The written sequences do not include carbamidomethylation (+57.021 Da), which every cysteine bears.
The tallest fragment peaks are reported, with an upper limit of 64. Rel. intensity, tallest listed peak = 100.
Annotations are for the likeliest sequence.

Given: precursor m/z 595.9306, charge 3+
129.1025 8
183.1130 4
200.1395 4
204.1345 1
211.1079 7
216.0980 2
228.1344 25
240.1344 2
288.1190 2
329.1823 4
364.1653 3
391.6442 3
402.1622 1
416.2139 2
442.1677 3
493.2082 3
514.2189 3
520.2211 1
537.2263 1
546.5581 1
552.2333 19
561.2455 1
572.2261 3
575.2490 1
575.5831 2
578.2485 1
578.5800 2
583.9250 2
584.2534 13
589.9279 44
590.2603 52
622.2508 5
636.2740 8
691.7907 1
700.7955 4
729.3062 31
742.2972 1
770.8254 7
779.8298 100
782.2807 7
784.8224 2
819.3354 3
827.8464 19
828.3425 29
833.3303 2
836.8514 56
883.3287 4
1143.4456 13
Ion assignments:
y2 204.13
y3 364.17
y4 493.21
y5 622.25
y6 782.28
y6^2 391.64
y7 883.33
y7^2 442.17
y9 1143.45
y9^2 572.23
y10^2 636.27
y11^2 700.80
y12^2 729.31
y13^2 779.83
y13^3 520.22
y14^2 836.85
b2 228.13
b3 329.18
y1-18 129.10
y11-18^2 691.79
y13-18^2 770.83
y14-18^2 827.85
y14-17^2 828.34
b2-17 211.11
a2 200.14
prec-18^3 589.93
prec-17^3 590.26
internal-NT 216.10
internal-TGE 288.12
internal-NTGE 402.16
internal-TGEK 416.21
Call: INTGEKPYTCEECGK
Match confidence: 99%
Alternatives: n/a
Modified residues: only the fixed ones | Error: -0.5 ppm | Explained intensity: 88%

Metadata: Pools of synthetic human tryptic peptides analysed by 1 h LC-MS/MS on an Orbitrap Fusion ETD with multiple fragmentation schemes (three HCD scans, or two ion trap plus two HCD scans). Conditions of this sample: run type: standard. The peptide ions were fragmented by HCD. Source: synthetic peptides.